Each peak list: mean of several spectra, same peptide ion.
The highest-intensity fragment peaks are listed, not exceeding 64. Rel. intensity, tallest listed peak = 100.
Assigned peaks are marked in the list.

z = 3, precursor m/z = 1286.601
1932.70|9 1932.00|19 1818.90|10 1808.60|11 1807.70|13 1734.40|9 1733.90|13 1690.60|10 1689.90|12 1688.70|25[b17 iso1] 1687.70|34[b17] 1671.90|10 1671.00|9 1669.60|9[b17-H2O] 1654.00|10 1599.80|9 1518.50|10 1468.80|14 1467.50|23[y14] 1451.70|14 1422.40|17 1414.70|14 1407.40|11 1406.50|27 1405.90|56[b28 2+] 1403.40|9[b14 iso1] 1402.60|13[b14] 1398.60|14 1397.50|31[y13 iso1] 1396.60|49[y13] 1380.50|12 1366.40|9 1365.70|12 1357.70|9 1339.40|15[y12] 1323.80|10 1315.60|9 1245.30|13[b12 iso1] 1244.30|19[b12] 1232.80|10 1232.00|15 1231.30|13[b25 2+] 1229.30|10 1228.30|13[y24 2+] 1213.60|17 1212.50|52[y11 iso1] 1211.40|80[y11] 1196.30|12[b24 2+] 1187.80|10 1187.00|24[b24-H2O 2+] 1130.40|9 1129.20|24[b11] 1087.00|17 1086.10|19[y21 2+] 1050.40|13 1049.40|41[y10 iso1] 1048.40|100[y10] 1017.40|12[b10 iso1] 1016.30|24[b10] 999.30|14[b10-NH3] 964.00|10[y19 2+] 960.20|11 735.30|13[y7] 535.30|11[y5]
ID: AEVM[Oxidation]DVANAVLDGTDAVMLSAETAAGQYPSETVAAM[Oxidation]AR
Confidence: 0.90
Modifications: oxidation on M4 and oxidation on M36 | Molecular formula: C160H261N43O61S3 | Monoisotopic mass: 3856.7805 Da | Share of listed intensity explained: 63% | Bonds covered: 13 of 37 | Taxon: Escherichia coli | Stretches of unproven order: A1-V10, G13-T14, D15-V17, M18-L19, S20-A24, P29-E31, T32-V33, A34-R38

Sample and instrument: Biological source: Escherichia coli. Acquired with CID fragmentation. Fragment masses are of low resolution, good to about 0.5 m/z.